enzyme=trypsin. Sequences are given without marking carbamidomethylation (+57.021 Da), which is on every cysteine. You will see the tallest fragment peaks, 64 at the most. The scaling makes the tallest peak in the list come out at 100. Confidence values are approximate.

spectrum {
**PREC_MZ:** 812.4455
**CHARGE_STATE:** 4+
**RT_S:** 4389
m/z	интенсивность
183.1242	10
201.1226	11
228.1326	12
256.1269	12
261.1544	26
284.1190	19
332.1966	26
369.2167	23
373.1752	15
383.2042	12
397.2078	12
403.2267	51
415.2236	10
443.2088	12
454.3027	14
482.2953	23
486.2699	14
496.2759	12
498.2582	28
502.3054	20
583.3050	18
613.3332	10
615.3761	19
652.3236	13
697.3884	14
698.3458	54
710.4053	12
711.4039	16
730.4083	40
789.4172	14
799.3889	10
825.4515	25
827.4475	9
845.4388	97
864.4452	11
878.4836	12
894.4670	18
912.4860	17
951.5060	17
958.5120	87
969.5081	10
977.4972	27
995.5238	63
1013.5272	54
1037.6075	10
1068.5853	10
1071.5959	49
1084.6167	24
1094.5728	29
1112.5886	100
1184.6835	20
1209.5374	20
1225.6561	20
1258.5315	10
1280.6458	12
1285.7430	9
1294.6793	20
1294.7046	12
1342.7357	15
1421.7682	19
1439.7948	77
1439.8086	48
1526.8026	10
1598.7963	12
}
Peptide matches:
- SERLPDLTTVISVDAPLPGTLLLDDIVAAGGK, probability 99%
Error: -7.1 ppm
Backbone bonds with an ion: 23 of 31
Precursor neutral mass: 3245.753 Da
Fragment ions:
mz,ion
201.1226,int TV
256.1269,int PGT
261.1544,y3
284.1190,int DAP
332.1966,y4
369.2167,int LPGT
373.1752,b3
397.2078,b7-H2O²⁺
403.2267,y5
415.2236,int ISVD
443.2088,int DDIV
482.2953,int PGTLL
486.2699,b4
498.2582,b9-H2O²⁺
502.3054,y6
583.3050,b5
613.3332,b11²⁺
615.3761,y7
697.3884,b13-H2O²⁺
698.3458,b6
711.4039,y15-H2O²⁺
730.4083,y8
825.4515,y17²⁺
827.4475,y9-H2O
845.4388,y9
894.4670,b8-H2O
912.4860,b8
958.5120,y10
995.5238,b9-H2O
1013.5272,b9
1071.5959,y11
1094.5728,b10-H2O
1112.5886,b10
1184.6835,y12
1225.6561,b11
1285.7430,y13
1294.7046,b12-H2O
1342.7357,y14
1421.7682,y15-H2O
1439.8086,y15
1526.8026,b14